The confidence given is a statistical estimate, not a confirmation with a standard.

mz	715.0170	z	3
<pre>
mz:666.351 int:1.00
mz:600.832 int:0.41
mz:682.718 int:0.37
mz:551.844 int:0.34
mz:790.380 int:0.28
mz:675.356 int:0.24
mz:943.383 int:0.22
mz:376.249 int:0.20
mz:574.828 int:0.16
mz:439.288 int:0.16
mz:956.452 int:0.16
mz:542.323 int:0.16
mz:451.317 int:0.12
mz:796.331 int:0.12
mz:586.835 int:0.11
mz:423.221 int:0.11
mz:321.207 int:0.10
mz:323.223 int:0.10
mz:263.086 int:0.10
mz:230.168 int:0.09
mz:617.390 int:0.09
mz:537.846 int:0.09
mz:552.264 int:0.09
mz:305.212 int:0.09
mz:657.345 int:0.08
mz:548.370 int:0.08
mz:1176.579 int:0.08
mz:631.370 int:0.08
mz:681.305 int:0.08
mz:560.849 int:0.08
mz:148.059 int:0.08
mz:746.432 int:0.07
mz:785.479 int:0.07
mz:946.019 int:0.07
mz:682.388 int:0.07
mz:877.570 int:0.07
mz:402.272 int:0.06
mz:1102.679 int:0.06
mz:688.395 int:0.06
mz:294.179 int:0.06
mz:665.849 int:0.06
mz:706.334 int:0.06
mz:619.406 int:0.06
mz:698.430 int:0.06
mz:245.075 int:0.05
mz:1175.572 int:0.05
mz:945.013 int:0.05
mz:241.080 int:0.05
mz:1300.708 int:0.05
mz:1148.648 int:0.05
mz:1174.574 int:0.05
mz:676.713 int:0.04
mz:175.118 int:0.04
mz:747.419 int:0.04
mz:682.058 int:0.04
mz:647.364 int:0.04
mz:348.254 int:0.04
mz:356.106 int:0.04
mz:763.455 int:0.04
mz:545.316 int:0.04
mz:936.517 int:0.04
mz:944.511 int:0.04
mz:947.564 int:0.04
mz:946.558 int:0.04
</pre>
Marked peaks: 148.059 is y_1 | 245.075 is y_2-18 | 263.086 is y_2 | 294.179 is int. PPV | 305.212 is whole tag | 348.254 is a_1 | 376.249 is b_1 | 423.221 is int. PPVE | 439.288 is b_3-98(2+) | 551.844 is b_5-98(2+) | 552.264 is int. PPVEE | 600.832 is b_5(2+) | 681.305 is int. PPVEEE | 698.430 is b_8-98(2+) | 747.419 is b_8(2+) | 877.570 is b_3-98 | 943.383 is y_8 | 1102.679 is b_5-98
Call: [TMTpro]-AK[TMTpro]S[Phospho]PQPPVEEEDE - 99%
Modifications: a TMTpro tag on the N-terminus, a TMTpro tag on K2 and phosphorylation on S3
Calculated mass: 2142.0379 Da
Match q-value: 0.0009
Peptide ends: one end was not made by the enzyme

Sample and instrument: Sample conditions: fraction: 6. The peptides result from digestion with trypsin. Fragmentation was carried out by HCD.